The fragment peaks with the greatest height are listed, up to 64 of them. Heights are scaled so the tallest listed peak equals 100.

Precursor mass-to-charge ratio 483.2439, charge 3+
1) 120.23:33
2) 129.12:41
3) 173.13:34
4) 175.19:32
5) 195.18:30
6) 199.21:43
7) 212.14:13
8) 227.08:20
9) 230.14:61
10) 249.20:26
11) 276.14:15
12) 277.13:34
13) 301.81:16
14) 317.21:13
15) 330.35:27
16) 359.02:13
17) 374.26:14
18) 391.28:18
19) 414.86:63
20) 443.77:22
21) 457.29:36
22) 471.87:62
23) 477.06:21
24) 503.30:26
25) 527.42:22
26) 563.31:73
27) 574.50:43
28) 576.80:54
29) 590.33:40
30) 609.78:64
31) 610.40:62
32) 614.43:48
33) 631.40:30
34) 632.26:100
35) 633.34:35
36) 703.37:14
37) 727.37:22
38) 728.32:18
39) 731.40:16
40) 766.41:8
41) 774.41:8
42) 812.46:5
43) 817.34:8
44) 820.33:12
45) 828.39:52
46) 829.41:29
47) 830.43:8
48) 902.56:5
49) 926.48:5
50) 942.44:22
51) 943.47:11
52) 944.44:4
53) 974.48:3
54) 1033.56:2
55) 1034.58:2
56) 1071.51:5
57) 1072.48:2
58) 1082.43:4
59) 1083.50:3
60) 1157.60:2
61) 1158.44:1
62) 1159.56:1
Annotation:
imm F: 120.23
y1: 175.19
b2-H2O: 212.14
b2: 230.14
y7+++: 277.13
b6++ or b3-H2O: 359.02
y3: 374.26
y7++: 414.86
y8++: 471.87
y4: 503.30
y9-H2O++: 527.42
y10++: 609.78
y5: 632.26
y5 13C: 633.34
y6: 731.40
y7: 828.39
y7 13C: 829.41
y8: 942.44
y8 13C: 943.47
y9: 1071.51
y9 13C: 1072.48
ID: TQFENPVEEAKR
Confidence in the match: 0.99
Theoretical neutral mass: 1446.7103 Da
Bond coverage: 9 of 11
Protein match: Membrane-associated guanylate kinase, WW and PDZ domain-containing protein 3 (Magi3, Q9EQJ9)
Location: 368-379
Observed mass: 1446.710 Da

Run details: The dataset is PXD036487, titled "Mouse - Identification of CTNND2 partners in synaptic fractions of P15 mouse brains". Sample species: Mus musculus. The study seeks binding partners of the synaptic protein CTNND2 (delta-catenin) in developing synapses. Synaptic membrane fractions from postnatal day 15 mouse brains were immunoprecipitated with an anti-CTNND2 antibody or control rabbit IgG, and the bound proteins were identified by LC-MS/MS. The sample: strain: Swiss; material: brain synaptic membrane fraction; time: postnatal day 15. Digested with trypsin. Instrument and fragmentation method: Orbitrap Fusion, HCD. Expect fragment mass errors of up to 0.5 m/z.